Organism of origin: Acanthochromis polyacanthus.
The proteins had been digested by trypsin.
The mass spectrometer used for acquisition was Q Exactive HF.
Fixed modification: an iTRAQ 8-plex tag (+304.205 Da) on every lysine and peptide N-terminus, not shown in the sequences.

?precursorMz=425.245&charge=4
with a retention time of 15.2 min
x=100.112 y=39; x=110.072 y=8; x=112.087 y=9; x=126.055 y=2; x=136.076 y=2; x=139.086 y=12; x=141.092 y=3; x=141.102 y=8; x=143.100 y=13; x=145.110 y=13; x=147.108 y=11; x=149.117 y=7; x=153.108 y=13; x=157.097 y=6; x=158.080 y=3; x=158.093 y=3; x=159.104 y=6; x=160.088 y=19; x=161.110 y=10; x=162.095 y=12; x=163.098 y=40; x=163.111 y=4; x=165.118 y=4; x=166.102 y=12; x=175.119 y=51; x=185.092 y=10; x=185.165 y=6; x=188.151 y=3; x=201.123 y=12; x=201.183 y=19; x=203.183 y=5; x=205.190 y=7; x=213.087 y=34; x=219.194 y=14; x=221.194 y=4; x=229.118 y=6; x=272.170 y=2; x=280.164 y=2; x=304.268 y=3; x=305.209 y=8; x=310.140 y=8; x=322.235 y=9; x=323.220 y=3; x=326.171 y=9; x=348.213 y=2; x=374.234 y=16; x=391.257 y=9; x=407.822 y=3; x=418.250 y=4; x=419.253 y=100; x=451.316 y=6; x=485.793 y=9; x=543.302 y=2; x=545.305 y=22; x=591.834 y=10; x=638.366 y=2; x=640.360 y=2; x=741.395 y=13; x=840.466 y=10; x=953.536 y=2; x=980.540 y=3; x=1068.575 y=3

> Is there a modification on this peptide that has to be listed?
Nope.

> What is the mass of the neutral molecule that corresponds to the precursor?
From (m/z − 1.00728) × 4 we get 1696.951 Da.

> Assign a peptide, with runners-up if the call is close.
NPPDIVGRPSSVR
How sure: confident, 99%

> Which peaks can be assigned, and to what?
b1+	419.253
y1+	175.119
y5+	545.305
y7-NH3+	741.395
y8-NH3+	840.466
y11++	591.834
int PDI	326.171
R-NH3 immonium	112.087
a1+	391.257
y9++	485.793
int PPD	310.140
y1-NH3+	158.093
b7-NH3+	980.540
y10-NH3+	1068.575
y12++	640.360
int PDIVGR	638.366
y10++	543.302

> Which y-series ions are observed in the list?
y1, y5, y9, y10, y11 and y12.